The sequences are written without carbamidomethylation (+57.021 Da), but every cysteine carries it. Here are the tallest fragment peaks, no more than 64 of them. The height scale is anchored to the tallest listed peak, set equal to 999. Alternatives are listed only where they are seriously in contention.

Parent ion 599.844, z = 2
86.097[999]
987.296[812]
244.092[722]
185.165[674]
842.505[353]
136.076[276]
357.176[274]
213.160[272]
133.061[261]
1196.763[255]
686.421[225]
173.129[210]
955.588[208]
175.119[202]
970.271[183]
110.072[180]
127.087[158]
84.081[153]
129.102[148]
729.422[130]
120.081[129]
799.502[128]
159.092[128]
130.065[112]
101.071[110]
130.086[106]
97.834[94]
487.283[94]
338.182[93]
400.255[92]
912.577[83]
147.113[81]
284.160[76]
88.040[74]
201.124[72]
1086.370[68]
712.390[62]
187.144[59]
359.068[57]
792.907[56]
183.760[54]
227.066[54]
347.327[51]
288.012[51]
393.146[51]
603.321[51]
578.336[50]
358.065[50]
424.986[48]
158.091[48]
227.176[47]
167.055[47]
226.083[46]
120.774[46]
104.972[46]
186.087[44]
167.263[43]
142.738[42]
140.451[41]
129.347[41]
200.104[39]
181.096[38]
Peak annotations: 147.113 = y1; 400.255 = y4; 487.283 = y5; 729.422 = y7; 842.505 = y8; 955.588 = y9; 244.092 = b2; 357.176 = b3; 712.390 = b6; 129.102 = y1-H2O; 130.086 = y1-NH3; 226.083 = b2-H2O; 227.066 = b2-NH3; 88.040 = a1; 84.081 = imm(K-NH3); 86.097 = imm(L/I); 101.071 = imm(Q)
Possible sequences: {"DQLLAK[Carbamyl]SGPVK": "90%"}
Theoretical neutral mass: 1197.6717 Da
Intensity explained: 39%
Backbone bonds with an ion: 6 of 10
Organism: Pseudomonas aeruginosa
Measured neutral mass: 1197.673 Da
Residues the ladder does not order: D1-Q2, A5-K6, G8-V10

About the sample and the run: Species sampled: Pseudomonas aeruginosa BWHPSA046. Experimental condition: strain: PAO1; material: total cell lysate; extract: streptavidin enrichment of desthiobiotin-clicked proteins. Protease used: trypsin. The data come from Q Exactive Plus. Peaks come from MaxQuant's processed lists, in which most multiply charged fragments are given as 1+.